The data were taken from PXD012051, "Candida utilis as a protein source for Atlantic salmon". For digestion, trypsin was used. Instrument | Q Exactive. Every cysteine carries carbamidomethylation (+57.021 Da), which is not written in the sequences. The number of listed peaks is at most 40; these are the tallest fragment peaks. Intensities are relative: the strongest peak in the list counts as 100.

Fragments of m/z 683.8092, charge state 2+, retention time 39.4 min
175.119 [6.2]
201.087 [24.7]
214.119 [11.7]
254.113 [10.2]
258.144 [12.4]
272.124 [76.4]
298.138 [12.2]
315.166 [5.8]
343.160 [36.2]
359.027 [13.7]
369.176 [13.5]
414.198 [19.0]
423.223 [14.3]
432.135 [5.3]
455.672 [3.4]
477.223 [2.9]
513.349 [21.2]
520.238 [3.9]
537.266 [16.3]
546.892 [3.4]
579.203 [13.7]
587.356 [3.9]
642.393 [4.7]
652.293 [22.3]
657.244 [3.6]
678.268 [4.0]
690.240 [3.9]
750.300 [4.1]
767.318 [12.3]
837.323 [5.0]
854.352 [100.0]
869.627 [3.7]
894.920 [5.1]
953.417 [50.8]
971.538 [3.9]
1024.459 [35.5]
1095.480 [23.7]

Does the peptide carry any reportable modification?
Negative.

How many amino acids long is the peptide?
It contains 13 residues.

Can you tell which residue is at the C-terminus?
Lysine (K)

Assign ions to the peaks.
{"internal-AE": 201.087, "b3-H2O": 254.113, "y2-H2O": 258.144, "b3": 272.124, "a4": 315.166, "b4": 343.160, "b5": 414.198, "y3": 423.223, "internal-SDDN": 432.135, "y4-NH3": 520.238, "y4": 537.266, "y5": 652.293, "y6-NH3": 750.300, "y6": 767.318, "y7-NH3": 837.323, "y7": 854.352, "y8": 953.417, "y9": 1024.459}

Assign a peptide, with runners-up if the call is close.
AAEAAVSDDNFEK (prob. 0.99)

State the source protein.
Albumin 2 (alb2, Q03156), residues 415 to 427.